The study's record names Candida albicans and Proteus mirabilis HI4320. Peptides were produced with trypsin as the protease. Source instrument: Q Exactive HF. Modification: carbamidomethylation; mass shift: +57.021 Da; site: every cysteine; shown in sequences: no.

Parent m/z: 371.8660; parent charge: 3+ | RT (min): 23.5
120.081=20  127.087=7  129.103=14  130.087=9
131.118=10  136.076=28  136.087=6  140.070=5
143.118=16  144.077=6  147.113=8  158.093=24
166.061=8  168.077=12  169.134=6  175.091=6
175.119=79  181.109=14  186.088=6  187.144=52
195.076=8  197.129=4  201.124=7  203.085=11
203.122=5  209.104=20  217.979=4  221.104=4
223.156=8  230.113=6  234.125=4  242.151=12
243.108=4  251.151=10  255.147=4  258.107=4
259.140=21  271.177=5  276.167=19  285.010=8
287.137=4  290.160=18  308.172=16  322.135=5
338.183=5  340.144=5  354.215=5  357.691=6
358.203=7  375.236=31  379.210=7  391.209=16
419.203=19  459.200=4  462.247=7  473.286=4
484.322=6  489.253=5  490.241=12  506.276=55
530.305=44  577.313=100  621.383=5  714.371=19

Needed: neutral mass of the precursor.
1112.576 Da, which is the difference m/z − 1.00728 multiplied by 3.

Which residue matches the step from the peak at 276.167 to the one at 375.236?
Observed 99.069, residue mass 99.068, matched to valine (V).

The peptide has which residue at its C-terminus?
R, that is, arginine.

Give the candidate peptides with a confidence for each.
TQGLHAMVTR
Estimated confidence: 99%

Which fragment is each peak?
577.313	y5
175.119	y1
506.276	y4
375.236	y3
158.093	y1-NH3
259.140	a3
209.104	int(HA)
714.371	y6
276.167	y2
308.172	int(GLH)
181.109	int(HA-CO)
203.085	int(AM)
251.151	int(LH)
223.156	int(LH-CO)
201.124	int(VT)
379.210	int(GLHA)
186.088	int(QG)
175.091	int(AM-CO)
357.691	y6²⁺
230.113	b2
338.183	y9³⁺
489.253	y4-NH3
340.144	int(HAM)
287.137	b3